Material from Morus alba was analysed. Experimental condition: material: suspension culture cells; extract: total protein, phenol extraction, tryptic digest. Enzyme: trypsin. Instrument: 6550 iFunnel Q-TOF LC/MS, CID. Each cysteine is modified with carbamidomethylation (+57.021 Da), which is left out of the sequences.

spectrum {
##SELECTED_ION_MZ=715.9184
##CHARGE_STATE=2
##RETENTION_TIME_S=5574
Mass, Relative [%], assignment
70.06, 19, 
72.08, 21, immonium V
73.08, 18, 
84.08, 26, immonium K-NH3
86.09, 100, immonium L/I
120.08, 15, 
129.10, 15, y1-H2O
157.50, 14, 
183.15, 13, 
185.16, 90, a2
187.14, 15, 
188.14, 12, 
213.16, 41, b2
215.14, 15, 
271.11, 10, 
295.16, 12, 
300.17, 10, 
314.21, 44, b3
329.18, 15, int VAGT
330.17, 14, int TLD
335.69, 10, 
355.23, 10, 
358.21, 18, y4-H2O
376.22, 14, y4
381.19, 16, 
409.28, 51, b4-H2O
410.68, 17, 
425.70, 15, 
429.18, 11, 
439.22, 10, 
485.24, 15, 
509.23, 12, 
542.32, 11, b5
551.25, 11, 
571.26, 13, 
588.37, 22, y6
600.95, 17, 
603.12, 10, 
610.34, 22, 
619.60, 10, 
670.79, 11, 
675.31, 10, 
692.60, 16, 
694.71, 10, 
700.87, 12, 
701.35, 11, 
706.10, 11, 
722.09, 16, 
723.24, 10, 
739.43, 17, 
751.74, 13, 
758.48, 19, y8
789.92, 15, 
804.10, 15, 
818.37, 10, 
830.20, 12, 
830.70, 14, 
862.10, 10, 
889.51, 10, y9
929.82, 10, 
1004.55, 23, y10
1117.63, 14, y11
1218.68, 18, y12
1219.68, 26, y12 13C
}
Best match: VITLDMGLLVAGTK, 0.99
Molecular formula: C64H115N15O19S
Error: +0.6 ppm
Share of listed intensity explained: 51%
Backbone bonds with an ion: 7 of 13
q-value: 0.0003
Protein: Chaperone protein ClpC (L484_005194, W9R8X7)
Protein positions: 316-329
Residues the ladder does not order: V1-I2, G7-L8, L9-V10, A11-K14